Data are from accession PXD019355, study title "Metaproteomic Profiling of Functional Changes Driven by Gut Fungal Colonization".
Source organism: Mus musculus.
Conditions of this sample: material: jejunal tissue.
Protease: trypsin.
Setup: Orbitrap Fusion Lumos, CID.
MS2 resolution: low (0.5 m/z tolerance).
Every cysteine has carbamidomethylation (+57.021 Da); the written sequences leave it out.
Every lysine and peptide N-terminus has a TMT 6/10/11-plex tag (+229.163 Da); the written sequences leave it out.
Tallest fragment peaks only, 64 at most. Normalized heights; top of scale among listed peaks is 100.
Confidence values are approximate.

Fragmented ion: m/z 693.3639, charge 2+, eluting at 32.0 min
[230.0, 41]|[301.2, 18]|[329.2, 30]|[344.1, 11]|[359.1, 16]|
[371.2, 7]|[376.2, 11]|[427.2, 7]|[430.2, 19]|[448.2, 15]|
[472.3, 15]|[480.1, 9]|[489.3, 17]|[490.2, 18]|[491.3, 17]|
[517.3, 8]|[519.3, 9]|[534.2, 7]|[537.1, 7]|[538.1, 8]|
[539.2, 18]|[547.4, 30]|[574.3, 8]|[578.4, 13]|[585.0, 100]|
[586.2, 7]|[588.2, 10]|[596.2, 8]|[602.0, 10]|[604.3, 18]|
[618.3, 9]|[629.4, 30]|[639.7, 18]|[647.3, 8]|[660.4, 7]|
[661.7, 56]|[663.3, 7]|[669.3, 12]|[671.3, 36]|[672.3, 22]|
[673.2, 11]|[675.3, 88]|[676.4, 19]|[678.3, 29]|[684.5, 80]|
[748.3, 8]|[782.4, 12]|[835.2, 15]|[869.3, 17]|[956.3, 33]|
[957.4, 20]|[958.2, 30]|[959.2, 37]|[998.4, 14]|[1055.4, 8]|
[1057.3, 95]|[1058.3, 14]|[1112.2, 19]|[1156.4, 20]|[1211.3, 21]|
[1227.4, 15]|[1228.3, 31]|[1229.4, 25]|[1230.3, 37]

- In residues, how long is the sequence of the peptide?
  12 residues.

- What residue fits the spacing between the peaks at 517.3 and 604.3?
  The gap amounts to 87.0; the matching residue is serine (S) at residue mass 87.0.

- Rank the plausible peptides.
  VTSSSGSYGGVR (confidence 0.99)

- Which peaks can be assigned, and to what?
  301.2 [a(1)], 329.2 [b(1)], 371.2 [y(4)-NH3], 430.2 [b(2)], 489.3 [a(3)], 517.3 [b(3)], 534.2 [y(5)-NH3], 604.3 [b(4)], 663.3 [a(5)], 684.5 [precursor-H2O²⁺], 748.3 [b(6)], 782.4 [y(8)], 835.2 [b(7)], 869.3 [y(9)], 956.3 [y(10)], 957.4 [y(10) iso1], 998.4 [b(8)], 1055.4 [b(9)], 1057.3 [y(11)], 1058.3 [y(11) iso1], 1211.3 [b(11)]

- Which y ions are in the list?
  y8, y9, y10 and y11.

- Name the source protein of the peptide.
  Keratin, type I cytoskeletal 19 (Krt19, P19001), residues 53 to 64.

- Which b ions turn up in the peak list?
  b1, b2, b3, b4, b6, b7, b8, b9 and b11.

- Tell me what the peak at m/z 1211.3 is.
  m/z 1211.3: b(11), the first 11 residues (VTSSSGSYGGV), charge 1+.